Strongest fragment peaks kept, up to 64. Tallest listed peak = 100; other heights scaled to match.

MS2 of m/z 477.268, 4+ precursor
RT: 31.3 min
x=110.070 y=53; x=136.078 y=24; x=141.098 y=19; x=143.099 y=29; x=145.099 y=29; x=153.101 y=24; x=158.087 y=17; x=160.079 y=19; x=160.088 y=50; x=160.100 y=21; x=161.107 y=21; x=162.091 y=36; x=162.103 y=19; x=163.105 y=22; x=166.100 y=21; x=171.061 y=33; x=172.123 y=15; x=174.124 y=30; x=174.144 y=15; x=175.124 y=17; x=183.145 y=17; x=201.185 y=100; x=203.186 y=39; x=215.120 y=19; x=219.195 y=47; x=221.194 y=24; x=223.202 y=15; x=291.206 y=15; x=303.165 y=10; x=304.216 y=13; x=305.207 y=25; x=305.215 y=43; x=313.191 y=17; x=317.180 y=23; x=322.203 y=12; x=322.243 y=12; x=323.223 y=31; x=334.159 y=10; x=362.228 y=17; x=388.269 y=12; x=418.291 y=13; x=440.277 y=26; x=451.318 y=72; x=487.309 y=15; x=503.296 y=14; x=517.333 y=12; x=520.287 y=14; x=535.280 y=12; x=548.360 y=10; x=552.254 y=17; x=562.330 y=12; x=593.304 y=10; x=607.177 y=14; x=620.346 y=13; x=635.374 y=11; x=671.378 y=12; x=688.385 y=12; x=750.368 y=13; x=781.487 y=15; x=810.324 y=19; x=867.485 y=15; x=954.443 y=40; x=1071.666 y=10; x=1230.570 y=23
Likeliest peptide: no confident match
Observed mass: 1905.043 Da

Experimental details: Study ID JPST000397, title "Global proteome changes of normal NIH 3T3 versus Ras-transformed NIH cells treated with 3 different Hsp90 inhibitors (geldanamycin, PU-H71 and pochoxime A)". Organism of origin: Mus musculus. Sample details: material: cultured fibroblast cells; time: 24 h treatment; medium: DMEM with 10% fetal bovine serum; mixed in run: normal NIH-3T3 and Ras-transformed NIH-3T3 cells treated with vehicle (DMSO), geldanamycin, PU-H71 or pochoxime A. Proteolysis: trypsin. Acquired on TripleTOF 5600.